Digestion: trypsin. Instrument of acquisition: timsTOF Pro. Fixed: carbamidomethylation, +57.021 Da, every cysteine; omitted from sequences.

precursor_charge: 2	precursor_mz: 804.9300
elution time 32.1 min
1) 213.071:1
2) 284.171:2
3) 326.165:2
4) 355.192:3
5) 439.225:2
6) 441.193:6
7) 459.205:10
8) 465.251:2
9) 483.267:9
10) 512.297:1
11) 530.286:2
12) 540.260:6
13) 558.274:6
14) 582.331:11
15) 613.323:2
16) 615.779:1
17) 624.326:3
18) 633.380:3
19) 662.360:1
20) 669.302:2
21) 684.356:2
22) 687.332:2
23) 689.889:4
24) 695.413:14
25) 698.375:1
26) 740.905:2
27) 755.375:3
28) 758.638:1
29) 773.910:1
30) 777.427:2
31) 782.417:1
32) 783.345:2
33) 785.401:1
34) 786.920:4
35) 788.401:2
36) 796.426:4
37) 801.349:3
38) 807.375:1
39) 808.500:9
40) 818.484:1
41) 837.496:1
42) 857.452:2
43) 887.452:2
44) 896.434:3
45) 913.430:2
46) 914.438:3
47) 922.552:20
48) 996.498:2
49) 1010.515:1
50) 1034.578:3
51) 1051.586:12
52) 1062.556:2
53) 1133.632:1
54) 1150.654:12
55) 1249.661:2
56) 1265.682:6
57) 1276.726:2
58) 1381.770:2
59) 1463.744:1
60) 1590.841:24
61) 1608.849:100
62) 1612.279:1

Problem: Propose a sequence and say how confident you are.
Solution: ETLDVENLLVQAHK
Estimated probability: 99%

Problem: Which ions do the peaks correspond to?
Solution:
* 284.171 = y2
* 326.165 = b3-H2O
* 441.193 = b4-H2O
* 459.205 = b4
* 483.267 = y4
* 540.260 = b5-H2O
* 558.274 = b5
* 582.331 = y5
* 669.302 = b6-H2O
* 687.332 = b6
* 689.889 = y12(2+)
* 695.413 = y6
* 783.345 = b7-H2O
* 796.426 = p-NH3(2+)
* 801.349 = b7
* 808.500 = y7
* 896.434 = b8-H2O
* 914.438 = b8
* 922.552 = y8
* 1010.515 = b9-NH3
* 1034.578 = y9-NH3
* 1051.586 = y9
* 1133.632 = y10-NH3
* 1150.654 = y10
* 1265.682 = y11
* 1608.849 = p